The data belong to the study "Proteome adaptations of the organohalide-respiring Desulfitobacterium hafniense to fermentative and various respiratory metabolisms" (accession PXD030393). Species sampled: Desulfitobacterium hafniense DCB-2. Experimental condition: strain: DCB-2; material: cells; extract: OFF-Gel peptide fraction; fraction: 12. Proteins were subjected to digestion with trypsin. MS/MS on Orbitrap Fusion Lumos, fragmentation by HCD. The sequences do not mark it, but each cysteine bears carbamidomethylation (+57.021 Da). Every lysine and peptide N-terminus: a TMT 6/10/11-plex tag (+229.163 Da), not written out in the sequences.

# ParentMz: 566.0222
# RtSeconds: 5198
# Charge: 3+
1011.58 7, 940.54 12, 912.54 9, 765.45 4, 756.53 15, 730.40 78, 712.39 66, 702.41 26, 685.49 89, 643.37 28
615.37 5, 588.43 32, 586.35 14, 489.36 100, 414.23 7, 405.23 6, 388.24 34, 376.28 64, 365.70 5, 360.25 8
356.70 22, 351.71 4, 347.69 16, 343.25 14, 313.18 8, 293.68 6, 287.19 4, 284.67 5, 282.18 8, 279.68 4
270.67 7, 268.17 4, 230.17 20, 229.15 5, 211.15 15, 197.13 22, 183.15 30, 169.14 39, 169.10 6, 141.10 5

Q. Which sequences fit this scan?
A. GTPTGSPIAPVIK
Confidence in the match: almost certain, 99%

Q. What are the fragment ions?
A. 141.10 (internal AP-CO), 169.10 (internal AP), 169.14 (internal PV-CO), 183.15 (internal PI-CO), 197.13 (internal PV), 211.15 (internal PI), 230.17 (whole tag), 268.17 (internal APV), 282.18 (internal PIA), 287.19 (b1), 343.25 (y4++), 360.25 (a2), 376.28 (y1), 388.24 (b2), 489.36 (y2), 586.35 (b4), 588.43 (y3), 615.37 (a5), 643.37 (b5), 685.49 (y4), 702.41 (a6), 712.39 (b6-H2O), 730.40 (b6), 756.53 (y5), 912.54 (a8), 940.54 (b8), 1011.58 (b9)

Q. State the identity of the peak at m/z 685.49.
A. That peak, m/z 685.49, is y4: the last 4 residues (PVIK), charge 1+.

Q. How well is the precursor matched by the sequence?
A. The calculated m/z equals 566.0185; accordingly, the error equals +6.5 ppm.